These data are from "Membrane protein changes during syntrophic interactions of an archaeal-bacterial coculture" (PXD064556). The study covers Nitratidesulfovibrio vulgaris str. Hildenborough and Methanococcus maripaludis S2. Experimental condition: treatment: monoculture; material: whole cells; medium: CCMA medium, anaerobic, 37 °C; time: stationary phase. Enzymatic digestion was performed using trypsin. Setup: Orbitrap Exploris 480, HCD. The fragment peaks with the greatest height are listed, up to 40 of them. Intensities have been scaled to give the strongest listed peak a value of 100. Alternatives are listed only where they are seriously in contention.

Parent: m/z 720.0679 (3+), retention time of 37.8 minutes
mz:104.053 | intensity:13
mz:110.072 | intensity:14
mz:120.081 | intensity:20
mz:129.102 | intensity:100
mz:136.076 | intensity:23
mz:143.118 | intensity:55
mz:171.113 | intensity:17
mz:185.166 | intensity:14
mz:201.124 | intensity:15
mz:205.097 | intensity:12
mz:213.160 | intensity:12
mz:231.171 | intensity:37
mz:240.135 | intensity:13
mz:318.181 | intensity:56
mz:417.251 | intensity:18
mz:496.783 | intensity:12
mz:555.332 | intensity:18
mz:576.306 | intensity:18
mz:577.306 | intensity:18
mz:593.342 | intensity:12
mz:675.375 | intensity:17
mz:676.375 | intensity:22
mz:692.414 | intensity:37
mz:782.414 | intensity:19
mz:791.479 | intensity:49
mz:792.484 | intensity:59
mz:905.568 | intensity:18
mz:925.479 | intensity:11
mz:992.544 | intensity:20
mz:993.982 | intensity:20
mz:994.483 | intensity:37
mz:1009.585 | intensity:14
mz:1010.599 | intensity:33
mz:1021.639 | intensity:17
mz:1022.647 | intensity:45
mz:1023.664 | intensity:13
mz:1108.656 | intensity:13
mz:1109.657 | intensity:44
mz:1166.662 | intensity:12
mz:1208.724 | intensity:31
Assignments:
136.076 imm. Y
992.544 y(8)
782.414 y(6)
104.053 imm. M
1166.662 b(9)
496.783 y(8)^2
Candidate sequences:
1. LKYIKELDYPLMYVEKI [low]